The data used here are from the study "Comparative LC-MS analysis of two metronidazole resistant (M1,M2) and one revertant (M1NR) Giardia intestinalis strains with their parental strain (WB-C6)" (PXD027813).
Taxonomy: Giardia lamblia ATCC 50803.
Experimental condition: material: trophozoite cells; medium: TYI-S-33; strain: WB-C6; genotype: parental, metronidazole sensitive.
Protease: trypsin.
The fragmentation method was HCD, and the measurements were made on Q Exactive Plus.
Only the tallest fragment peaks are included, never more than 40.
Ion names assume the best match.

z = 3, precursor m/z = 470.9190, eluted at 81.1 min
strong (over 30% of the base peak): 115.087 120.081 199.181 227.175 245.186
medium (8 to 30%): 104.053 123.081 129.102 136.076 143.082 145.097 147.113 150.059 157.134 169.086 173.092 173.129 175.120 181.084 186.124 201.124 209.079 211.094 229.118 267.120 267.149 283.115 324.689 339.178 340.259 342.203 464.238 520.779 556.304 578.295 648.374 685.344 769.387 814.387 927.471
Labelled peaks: [(175.12, "y1"), (556.30, "y4"), (685.34, "y5"), (814.39, "y6"), (927.47, "y7"), (464.24, "y7^2"), (520.78, "y8^2"), (578.30, "y9^2"), (143.08, "b2"), (115.09, "a2"), (342.20, "int. IDL"), (104.05, "immonium M")]
Likeliest peptide: AAIDLLEEHLMR (prob. 99%)
Mods: none | Elemental formula: C61H103N17O19S | Precursor error: +1.1 ppm | Intensity explained: 22% | Cleavages seen: 8 of 11 | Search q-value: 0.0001 | Taxon: Giardia intestinalis | Residues whose order the peaks leave open: H9-M11